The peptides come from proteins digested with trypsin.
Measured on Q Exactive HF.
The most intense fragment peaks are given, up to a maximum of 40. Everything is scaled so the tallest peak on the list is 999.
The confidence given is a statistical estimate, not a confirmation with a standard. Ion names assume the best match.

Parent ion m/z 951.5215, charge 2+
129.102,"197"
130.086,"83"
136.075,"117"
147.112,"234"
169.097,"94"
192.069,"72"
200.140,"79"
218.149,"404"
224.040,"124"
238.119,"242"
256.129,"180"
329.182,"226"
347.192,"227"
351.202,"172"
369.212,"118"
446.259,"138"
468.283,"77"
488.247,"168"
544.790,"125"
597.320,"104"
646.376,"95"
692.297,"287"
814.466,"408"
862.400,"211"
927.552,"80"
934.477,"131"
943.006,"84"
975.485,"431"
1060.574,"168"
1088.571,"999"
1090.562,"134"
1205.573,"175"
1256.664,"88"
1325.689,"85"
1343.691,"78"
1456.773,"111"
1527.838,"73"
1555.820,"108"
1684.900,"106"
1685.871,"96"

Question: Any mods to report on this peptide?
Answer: No.

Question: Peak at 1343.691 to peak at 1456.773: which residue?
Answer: Gap 113.082: leucine or isoleucine (L/I), residue mass 113.084.

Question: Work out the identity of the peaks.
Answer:
  1088.571 b9
  975.485 b8
  814.466 y8
  218.149 y2
  692.297 b5
  238.119 internal PAS-H2O
  147.112 y1
  347.192 y3
  329.182 y3-H2O
  862.400 b7
  129.102 y1-H2O
  256.129 internal PAS
  1060.574 a9
  488.247 b8 2+
  446.259 y4
  544.790 b9 2+
  369.212 internal LPAS
  136.075 imm. Y
  1456.773 b13
  1684.900 b15
  597.320 internal PASLVE
  646.376 y6
  169.097 internal PA
  1256.664 b11
  1325.689 b12-H2O
  943.006 precursor-NH3 2+
  130.086 y1-NH3
  927.552 y9
  200.140 y2-H2O
  1343.691 b12
  468.283 internal PASLV

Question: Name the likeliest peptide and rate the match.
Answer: RQYEDAVLLPASLVEAK (99%)

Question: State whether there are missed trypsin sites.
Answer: 1, located after R1.

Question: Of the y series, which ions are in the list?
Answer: y1, y2, y3, y4, y6, y8 and y9.

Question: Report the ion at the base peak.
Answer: It is b9 at m/z 1088.571: the first 9 residues (RQYEDAVLL), charge 1+.